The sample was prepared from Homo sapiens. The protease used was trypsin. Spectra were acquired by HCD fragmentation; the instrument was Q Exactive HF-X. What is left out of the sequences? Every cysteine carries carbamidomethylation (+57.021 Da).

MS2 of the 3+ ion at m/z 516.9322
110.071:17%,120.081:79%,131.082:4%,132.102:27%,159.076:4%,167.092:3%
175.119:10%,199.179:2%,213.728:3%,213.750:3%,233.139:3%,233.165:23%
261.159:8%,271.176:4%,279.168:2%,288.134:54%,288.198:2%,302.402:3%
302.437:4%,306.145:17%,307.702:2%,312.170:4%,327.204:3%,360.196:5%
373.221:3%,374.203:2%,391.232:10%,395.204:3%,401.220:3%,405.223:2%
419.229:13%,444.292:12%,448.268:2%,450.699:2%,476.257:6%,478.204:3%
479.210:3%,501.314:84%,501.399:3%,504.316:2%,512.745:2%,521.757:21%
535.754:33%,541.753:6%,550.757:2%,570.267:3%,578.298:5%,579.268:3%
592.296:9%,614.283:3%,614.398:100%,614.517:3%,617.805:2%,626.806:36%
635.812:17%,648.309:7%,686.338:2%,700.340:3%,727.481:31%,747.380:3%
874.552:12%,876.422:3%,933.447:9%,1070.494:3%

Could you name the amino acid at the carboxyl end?
L/I, that is, leucine or isoleucine.

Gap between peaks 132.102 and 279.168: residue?
A gap of 147.066 fits phenylalanine (F), residue mass 147.068.

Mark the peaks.
* 110.07 = imm. H
* 120.08 = imm. F
* 132.10 = y1
* 261.16 = y2-H2O
* 279.17 = y2
* 395.20 = internal GHLS
* 405.22 = b4
* 448.27 = a5
* 476.26 = b5
* 478.20 = internal PHAGD
* 535.75 = b11++
* 592.30 = b12++
* 626.81 = b13-H2O++
* 635.81 = b13++
* 648.31 = b7
* 700.34 = b14-H2O++
* 747.38 = b8
* 876.42 = b9
* 933.45 = b10
* 1070.49 = b11

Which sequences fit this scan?
LGPHAGDVEGHLSFL
Assignment confidence: 0.99

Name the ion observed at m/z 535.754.
m/z 535.754 corresponds to b11++, i.e. the first 11 residues (LGPHAGDVEGH), charge 2+.

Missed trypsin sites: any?
Zero missed sites.

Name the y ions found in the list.
y1 and y2.